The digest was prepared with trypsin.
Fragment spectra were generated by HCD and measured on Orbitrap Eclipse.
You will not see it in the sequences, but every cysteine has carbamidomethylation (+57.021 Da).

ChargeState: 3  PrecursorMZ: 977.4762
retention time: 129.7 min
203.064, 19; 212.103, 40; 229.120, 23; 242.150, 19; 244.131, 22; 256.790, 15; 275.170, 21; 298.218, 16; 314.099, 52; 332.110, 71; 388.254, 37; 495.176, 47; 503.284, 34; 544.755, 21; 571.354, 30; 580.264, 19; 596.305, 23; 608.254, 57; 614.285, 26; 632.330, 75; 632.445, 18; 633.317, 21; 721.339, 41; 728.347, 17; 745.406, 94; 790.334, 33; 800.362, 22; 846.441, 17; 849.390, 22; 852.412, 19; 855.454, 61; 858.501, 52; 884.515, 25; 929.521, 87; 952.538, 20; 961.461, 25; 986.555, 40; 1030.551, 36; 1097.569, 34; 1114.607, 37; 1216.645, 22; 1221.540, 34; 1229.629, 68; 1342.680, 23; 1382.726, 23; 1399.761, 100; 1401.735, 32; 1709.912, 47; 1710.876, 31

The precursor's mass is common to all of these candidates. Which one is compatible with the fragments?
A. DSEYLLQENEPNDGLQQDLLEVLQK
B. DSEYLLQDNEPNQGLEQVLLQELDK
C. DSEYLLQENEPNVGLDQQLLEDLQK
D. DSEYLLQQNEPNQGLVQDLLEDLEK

Answer: C (DSEYLLQENEPNVGLDQQLLEDLQK). Series b and y, matched ions: 11 for A, 9 for B, 19 for C and 8 for D.

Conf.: 0.99
Peak annotations: 203.064 [b2], 212.103 [int PN], 229.120 [int LD], 242.150 [int LQ], 275.170 [y2], 314.099 [b3-H2O], 332.110 [b3], 388.254 [y3], 495.176 [b4], 503.284 [y4], 580.264 [a5], 596.305 [int PNVGLD], 608.254 [b5], 632.330 [y5], 721.339 [b6], 745.406 [y6], 846.441 [y15-H2O²⁺], 849.390 [b7], 855.454 [y15²⁺], 858.501 [y7], 986.555 [y8], 1097.569 [y9-NH3], 1114.607 [y9], 1221.540 [b10], 1229.629 [y10], 1382.726 [y12-NH3], 1399.761 [y12], 1709.912 [y15]